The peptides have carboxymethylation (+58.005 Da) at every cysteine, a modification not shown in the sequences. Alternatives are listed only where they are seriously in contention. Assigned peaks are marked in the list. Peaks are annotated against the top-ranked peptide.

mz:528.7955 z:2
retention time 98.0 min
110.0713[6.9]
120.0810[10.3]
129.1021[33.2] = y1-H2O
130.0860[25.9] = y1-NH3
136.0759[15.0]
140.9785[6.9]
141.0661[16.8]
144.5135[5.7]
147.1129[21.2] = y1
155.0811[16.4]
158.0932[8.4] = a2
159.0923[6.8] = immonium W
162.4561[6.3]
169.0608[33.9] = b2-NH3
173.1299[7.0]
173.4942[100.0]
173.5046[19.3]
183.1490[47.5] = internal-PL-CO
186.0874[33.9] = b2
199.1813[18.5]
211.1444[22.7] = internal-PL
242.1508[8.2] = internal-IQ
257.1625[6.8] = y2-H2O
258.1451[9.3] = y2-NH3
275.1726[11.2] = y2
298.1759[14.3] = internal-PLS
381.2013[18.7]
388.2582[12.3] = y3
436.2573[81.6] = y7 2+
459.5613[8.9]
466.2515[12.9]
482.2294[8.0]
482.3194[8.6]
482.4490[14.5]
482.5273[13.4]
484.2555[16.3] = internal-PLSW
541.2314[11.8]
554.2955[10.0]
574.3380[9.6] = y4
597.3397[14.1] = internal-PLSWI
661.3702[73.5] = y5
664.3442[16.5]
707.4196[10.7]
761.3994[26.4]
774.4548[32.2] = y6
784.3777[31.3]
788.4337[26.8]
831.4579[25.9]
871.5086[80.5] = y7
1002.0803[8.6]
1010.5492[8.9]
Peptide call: ANPLSWIQK
ID confidence: 0.99
Modifications: none | Mass error: +0.1 ppm | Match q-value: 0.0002 | Organism: Homo sapiens | Precursor neutral mass: 1055.576 Da

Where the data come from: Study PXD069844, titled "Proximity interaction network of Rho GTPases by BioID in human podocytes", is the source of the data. The sample material stems from Homo sapiens. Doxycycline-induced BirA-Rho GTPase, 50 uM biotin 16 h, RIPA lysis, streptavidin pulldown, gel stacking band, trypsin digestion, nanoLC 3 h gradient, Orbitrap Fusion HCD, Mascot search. Recorded for this sample: material: immortalized podocytes, streptavidin pulldown; treatment: BioID bait Rac1; genotype: nucleotide-free mutant. Protein digestion was performed with trypsin. Measurements were performed with Orbitrap Fusion as the instrument.